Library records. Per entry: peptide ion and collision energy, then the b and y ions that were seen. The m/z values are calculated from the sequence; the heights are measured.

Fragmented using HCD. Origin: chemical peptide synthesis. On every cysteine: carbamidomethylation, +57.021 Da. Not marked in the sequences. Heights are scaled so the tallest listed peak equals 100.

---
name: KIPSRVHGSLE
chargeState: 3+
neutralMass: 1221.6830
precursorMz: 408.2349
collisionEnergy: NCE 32
mz: [148.060,242.186,261.145,409.753,438.264,481.780,491.259,538.322,582.372,884.458,981.511]
intensity: [100,16,14,3,5,17,19,2,2,3,2]
assignment: ["y1","b2","y2","b7^2","b8^2","b9^2","y9^2","b10^2","b5","y8","y9"]

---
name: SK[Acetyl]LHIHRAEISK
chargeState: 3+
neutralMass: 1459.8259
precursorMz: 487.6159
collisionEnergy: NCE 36
mz: [147.113,234.145,258.145,347.229,352.208,371.229,420.738,457.770,476.271,477.280,493.288,508.288,545.809,547.309,557.809,602.352,614.352,621.372,657.867,687.404,703.410,758.431,840.469,953.553,1090.612,1114.612]
intensity: [49,45,100,11,6,24,22,15,2,31,11,30,63,6,96,49,19,13,9,15,12,6,58,46,2,7]
assignment: ["y1","y2","b2","y3","y6^2","b3","y7^2","b7^2","y4","y8^2","b8^2","b4","y9^2","y5","b9^2","y10^2","b10^2","b5","b11^2","y11^2","y6","b6","y7","y8","y9","b9"]

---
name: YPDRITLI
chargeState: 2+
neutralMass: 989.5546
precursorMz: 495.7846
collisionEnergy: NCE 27
mz: [132.102,245.186,261.123,323.171,346.234,373.695,414.253,430.237,532.251,615.419,645.336,730.446,746.383,827.499,859.467]
intensity: [41,23,4,1,2,23,76,13,7,5,9,34,46,100,49]
assignment: ["y1","y2","b2","b5^2","y3","b6^2","y7^2","b7^2","b4","y5","b5","y6","b6","y7","b7"]

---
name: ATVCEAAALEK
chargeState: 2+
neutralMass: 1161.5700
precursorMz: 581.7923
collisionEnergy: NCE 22
mz: [147.113,173.092,272.160,276.155,389.239,432.191,446.216,460.277,495.750,531.314,546.274,561.234,602.351,632.271,703.308,731.393,774.345,887.429,891.424,990.492,1016.472]
intensity: [7,24,5,10,8,7,24,11,100,11,13,4,19,3,2,24,2,2,54,19,2]
assignment: ["y1","b2","b3","y2","y3","b4","y8^2","y4","y9^2","y5","y10^2","b5","y6","b6","b7","y7","b8","b9","y8","y9","b10"]

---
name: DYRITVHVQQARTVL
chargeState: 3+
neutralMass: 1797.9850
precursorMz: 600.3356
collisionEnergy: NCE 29
mz: [443.233,492.767,526.304,556.796,559.356,620.825,687.415,748.399,815.473,885.458,914.542]
intensity: [100,27,20,20,13,7,33,47,67,20,33]
assignment: ["b7^2","b8^2","y9^2","b9^2","y5","b10^2","y6","b6","y7","b7","y8"]

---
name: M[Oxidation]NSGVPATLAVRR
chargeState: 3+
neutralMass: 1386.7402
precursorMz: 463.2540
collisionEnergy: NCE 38
mz: [175.119,262.086,307.708,331.220,358.232,393.751,442.277,491.811,501.326,520.322,563.838,614.410,620.860,715.457,786.494,883.547]
intensity: [39,8,2,2,6,6,100,5,7,11,15,5,5,5,5,13]
assignment: ["y1","b2","y5^2","y2","y6^2","y7^2","y8^2","y9^2","y4","y10^2","y11^2","y5","y12^2","y6","y7","y8"]

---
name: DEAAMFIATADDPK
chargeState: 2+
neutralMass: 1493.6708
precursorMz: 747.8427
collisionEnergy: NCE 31
mz: [147.113,244.166,245.077,316.114,359.193,387.151,518.192,545.257,646.304,665.260,717.341,830.425,977.494,1108.534,1179.571,1250.609]
intensity: [17,71,79,100,6,68,17,11,25,11,57,47,64,33,19,9]
assignment: ["y1","y2","b2","b3","y3","b4","b5","y5","y6","b6","y7","y8","y9","y10","y11","y12"]

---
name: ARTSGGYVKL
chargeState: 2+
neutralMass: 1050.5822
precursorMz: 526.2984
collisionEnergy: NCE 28
mz: [132.102,260.197,347.169,359.265,460.751,530.268,693.331,792.400,824.451,920.495]
intensity: [2,28,2,3,2,5,35,100,2,3]
assignment: ["y1","y2","b7^2","y3","b9^2","b6","b7","b8","y8","b9"]

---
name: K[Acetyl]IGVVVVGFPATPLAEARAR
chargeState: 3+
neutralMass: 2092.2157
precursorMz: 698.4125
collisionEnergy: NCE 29
mz: [175.119,270.181,284.197,341.218,369.250,440.287,442.259,473.294,539.355,576.828,638.424,650.362,678.873,728.407,737.492,777.941,827.475,877.010,883.511,905.520,962.062,1152.648,1356.738]
intensity: [2,3,23,19,3,15,2,3,8,15,4,6,38,36,1,58,78,9,4,100,7,4,1]
assignment: ["y1","b5^2","b2","b3","b7^2","b4","y8^2","y4","b5","y11^2","b6","y12^2","y13^2","y14^2","b7","y15^2","y16^2","y17^2","y8","y18^2","y19^2","y11","y13"]